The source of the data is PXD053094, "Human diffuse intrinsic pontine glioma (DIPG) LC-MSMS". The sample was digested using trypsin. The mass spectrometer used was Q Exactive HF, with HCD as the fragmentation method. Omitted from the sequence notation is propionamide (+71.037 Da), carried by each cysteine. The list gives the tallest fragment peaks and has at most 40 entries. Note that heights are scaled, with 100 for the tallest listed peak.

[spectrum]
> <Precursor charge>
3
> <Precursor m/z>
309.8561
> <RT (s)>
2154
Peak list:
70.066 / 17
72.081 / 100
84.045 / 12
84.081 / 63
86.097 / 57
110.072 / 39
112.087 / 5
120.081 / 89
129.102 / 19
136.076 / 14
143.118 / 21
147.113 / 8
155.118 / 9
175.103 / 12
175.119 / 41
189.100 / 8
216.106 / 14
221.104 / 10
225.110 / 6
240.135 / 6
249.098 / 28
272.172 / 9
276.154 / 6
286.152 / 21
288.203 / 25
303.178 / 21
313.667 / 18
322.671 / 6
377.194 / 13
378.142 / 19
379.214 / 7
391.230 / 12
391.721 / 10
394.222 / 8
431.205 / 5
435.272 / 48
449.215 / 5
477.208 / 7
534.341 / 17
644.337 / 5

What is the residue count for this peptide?
7 residues.

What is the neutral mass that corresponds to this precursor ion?
926.546 Da, i.e. (m/z − 1.00728) × 3.

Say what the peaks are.
72.081 = immonium V; 120.081 = b2-H2O++; 84.081 = immonium K-NH3; 86.097 = immonium L/I; 435.272 = y3+; 175.119 = y1+; 110.072 = immonium H; 288.203 = y2+; 534.341 = y4+; 377.194 = b3-NH3+; 84.045 = immonium Q-NH3; 391.721 = y6-NH3++; 189.100 = b3-NH3++; 394.222 = b3+; 240.135 = b2-NH3+; 112.087 = immonium R-NH3

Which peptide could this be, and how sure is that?
KQHVFLR
Confidence in the match: 0.99
Other candidates: none found

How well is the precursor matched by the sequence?
Against the calculated m/z of 309.8556, the error is +1.6 ppm.

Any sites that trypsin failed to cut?
1 missed: after K1.

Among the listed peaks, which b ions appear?
b3.

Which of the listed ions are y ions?
y1, y2, y3 and y4.